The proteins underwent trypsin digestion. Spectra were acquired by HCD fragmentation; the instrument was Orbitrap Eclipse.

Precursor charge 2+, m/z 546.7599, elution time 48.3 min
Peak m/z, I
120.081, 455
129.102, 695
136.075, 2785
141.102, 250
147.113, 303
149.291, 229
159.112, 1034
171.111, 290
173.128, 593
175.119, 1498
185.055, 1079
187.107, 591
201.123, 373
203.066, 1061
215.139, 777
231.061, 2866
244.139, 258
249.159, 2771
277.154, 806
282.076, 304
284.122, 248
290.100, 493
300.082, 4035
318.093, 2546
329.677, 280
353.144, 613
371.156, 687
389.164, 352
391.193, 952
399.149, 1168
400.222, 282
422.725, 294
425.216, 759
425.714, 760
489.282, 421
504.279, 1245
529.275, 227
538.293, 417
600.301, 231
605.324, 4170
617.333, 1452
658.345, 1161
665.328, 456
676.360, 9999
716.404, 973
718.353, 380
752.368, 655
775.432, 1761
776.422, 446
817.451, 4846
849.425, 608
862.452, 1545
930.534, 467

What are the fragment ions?
- y1, 175.119
- y3, 391.193
- y4, 504.279
- y5, 605.324
- y6, 676.360
- y7, 775.432
- b2, 231.061
- b3, 318.093
- y6-H2O, 658.345
- y6-H2O²⁺, 329.677
- y8-H2O²⁺, 422.725
- b3-H2O, 300.082
- b4-H2O, 399.149
- a2, 203.066
- a3, 290.100
- internal SV-CO, 159.112
- internal VA, 171.111
- internal LS-CO, 173.128
- internal SV, 187.107
- internal LS, 201.123
- internal TL, 215.139

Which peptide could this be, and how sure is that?
DDSVATLSER, 99%
Likely co-fragmented peptide: YLTVQNTVR/2 at m/z 547.30, with b2 277.154, y5 617.333, y6 716.404, y7 817.451, y8 930.534